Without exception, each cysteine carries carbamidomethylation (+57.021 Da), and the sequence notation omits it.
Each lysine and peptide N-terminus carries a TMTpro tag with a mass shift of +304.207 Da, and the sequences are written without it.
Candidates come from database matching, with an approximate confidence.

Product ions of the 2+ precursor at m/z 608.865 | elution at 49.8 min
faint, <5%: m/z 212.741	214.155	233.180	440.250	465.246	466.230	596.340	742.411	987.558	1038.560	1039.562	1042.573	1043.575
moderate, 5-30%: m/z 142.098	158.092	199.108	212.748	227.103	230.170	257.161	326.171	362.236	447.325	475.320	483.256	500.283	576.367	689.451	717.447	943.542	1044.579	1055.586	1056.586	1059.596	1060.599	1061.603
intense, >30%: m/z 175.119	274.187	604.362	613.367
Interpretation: GIEIPEVR [secure, 99%]
Formula: C48[13C]7H94N12[15N]2O16; Share of listed intensity explained: 71%; Cleavages seen: 6 of 7; From protein: Dihydrolipoyl dehydrogenase, mitochondrial (Dld, Q6P6R2); Protein positions: 110-117; Protein's organism: Rattus norvegicus; Precursor neutral mass: 1215.715 Da
Explained peaks:
175.119: y1
274.187: y2
500.283: y4
613.367: y5
742.411: y6
362.236: b1
475.320: b2
604.362: b3
717.447: b4
943.542: b6
158.092: y1-NH3
257.161: y2-NH3
483.256: y4-NH3
596.340: y5-NH3
447.325: a2
576.367: a3
689.451: a4
199.108: PE-CO internal
227.103: PE internal
326.171: PEV internal

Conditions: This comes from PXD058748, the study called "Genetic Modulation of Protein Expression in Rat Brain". The biological source of the sample is Rattus norvegicus. Experimental condition: material: whole brain. The peptides come from proteins digested with trypsin. Measured on Orbitrap Fusion (HCD).